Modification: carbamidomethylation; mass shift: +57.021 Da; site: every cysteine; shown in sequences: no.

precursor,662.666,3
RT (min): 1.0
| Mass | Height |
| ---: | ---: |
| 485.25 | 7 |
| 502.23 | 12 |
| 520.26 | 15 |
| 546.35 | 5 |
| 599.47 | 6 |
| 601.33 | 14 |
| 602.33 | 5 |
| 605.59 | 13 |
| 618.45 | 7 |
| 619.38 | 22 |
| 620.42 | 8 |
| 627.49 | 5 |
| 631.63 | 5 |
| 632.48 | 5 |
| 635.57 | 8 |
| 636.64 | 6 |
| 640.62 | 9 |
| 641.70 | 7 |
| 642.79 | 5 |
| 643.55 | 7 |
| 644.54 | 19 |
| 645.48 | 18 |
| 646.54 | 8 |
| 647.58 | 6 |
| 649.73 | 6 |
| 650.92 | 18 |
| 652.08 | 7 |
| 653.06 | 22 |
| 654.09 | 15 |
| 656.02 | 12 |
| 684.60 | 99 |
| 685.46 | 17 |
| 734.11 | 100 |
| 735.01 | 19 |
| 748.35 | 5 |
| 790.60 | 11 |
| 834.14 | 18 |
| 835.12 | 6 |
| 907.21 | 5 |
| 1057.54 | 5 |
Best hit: GDM[Oxidation]SLVGPRPIVSDELER (99%)
PTMs: oxidation on M3; Formula: C83H140N24O30S; Matched intensity: 59%; Bonds covered: 9 of 17; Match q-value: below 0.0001; Neutral mass: 1984.976 Da; Stretches of unproven order: G1-D2, P8-R9, P10-V12, S13-D14, E15-R18
Fragment matches: b5-H2O 502.23; b5 520.26; y4 546.35; b6-H2O 601.33; b6-H2O isotope 602.33; y16^3 605.59; b6 619.38; b6 isotope 620.42; y11^2 656.02; y12^2 684.60; y13^2 734.11; y6 748.35; y14^2 790.60; y15^2 834.14; y9 1057.54

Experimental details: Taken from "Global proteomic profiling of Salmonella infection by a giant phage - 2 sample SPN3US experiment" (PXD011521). The digest was prepared with trypsin. Mass spectrometer: LTQ Orbitrap Velos. Fragment tolerance: 0.5 m/z.